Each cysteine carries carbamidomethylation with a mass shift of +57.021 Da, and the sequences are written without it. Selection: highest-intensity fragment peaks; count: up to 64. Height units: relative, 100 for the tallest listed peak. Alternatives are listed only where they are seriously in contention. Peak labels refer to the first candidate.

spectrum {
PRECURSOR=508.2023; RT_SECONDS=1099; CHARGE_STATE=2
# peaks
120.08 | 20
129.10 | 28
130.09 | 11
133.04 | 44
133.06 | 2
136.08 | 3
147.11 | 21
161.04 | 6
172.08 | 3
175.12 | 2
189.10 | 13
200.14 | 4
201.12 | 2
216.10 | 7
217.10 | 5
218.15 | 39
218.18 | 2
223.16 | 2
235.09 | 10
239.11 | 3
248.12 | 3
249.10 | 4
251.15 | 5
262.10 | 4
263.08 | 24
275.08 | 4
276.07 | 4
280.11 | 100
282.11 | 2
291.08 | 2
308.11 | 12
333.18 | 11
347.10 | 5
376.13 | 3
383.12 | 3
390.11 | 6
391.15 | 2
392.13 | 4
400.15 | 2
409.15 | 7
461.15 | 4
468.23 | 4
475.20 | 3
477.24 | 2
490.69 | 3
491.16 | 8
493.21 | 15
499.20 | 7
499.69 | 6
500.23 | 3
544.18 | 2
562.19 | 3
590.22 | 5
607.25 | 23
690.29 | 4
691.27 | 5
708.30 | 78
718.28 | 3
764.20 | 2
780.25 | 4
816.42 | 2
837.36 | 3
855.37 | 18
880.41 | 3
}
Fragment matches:
y1 147.11
y2 218.15
y3 333.18
y4 493.21
y5 607.25
y6 708.30
y7 855.37
b2 308.11
b3 409.15
y1-H2O 129.10
y1-NH3 130.09
y2-H2O 200.14
y2-NH3 201.12
y4-H2O 475.20
y5-NH3 590.22
y6-H2O 690.29
y6-NH3 691.27
y7-H2O 837.36
b3-H2O 391.15
b6-H2O 780.25
a1 133.04
a2 280.11
prec-H2O 2+ 499.20
prec-NH3 2+ 499.69
int. TN 216.10
int. NC 275.08
int. CD 276.07
int. CDA 347.10
int. TNC 376.13
int. NCD 390.11
int. NCDA 461.15
int. TNCD 491.16
immonium F 120.08
Matches: {"CFTNCDAK": 0.99}
Modified residues: only the fixed ones
Precursor mass error: +0.1 ppm
Bonds covered: 7 of 7
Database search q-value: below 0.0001
Source protein: EGF-like domain-containing protein (LOC127374539, A0A8C4H5Z3)
Residues: 380-387
Protein's organism: Dicentrarchus labrax
Neutral mass: 1014.390 Da

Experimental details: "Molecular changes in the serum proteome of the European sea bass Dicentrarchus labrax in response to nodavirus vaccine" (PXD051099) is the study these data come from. The sample originates from Dicentrarchus labrax. Recorded for this sample: material: blood serum. Digestion was done with trypsin. The experiment used Orbitrap Exploris 480 as its mass spectrometer.